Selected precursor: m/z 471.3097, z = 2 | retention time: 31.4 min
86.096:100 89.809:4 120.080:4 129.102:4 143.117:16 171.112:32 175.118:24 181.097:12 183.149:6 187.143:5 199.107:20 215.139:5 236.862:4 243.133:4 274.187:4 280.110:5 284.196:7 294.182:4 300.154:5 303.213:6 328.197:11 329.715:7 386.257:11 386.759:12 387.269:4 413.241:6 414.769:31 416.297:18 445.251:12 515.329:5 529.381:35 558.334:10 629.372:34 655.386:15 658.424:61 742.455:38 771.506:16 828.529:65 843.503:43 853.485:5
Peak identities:
* 416.297 = y3 +RLK
* 529.381 = y4 +I
* 658.424 = y5 +E
* 329.715 = y5(2+)
* 771.506 = y6 +I
* 386.257 = y6(2+)
* 171.112 = b2 +GL
* 284.196 = b3 +I
* 413.241 = b4 +E
* 129.102 = y1-H2O
* 143.117 = a2
* 215.139 = int. IE-CO
* 243.133 = int. IE
* 86.096 = imm. L/I
Peptide: GLIEIRLK 0.85; else LGIEIRLK 0.10
The order of two neighbouring residues is in doubt.
Modifications: none
Elemental formula: C43H80N12O11
Theoretical neutral mass: 940.6070 Da
Mass error: -2.2 ppm
Bonds covered: 4 of 7
Precursor neutral mass: 940.605 Da
Residues the ladder does not order: G1-L2, R6-K8

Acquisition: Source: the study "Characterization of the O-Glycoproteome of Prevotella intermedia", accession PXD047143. The sample derives from Prevotella intermedia ATCC 25611 = DSM 20706. Sample details: strain: ATCC 25611. Digestion was done with trypsin. Analysis was carried out on Orbitrap Fusion Lumos.